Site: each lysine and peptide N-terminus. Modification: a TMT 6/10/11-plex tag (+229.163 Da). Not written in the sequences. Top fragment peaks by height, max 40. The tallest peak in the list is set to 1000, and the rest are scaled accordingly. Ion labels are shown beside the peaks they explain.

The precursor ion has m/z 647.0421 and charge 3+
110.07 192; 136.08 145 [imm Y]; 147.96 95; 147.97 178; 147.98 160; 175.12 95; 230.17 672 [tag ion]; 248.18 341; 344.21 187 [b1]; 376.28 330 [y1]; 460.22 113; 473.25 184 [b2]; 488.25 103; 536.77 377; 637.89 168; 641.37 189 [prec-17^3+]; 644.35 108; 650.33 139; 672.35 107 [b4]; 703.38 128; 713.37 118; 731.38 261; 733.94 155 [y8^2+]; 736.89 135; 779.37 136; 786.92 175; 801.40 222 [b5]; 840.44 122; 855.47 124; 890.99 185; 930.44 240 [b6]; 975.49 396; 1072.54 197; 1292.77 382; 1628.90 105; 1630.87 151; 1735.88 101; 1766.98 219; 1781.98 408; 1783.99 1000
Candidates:
1. NEAQEEIYKK	99%
Modified residues: only the fixed ones; Molecular formula: C78[13C]12H146N17[15N]3O26; Theoretical neutral mass: 1938.1031 Da; Precursor mass error: +0.7 ppm; Intensity explained: 27%; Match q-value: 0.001; Organism: Canis lupus

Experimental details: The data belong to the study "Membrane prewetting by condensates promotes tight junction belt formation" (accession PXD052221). The sample under study is from Canis lupus familiaris. Time-resolved APEX2 proximity proteomics of ZO-1 in MDCK-II cells after a calcium switch, to follow how tight junction composition changes during belt assembly. Samples are compared with the calcium-depleted state (time zero) using TMT10plex labelling. Recorded for this sample: strain: MDCK-II. Cleaved with trypsin. Spectra were acquired on Orbitrap Fusion Lumos.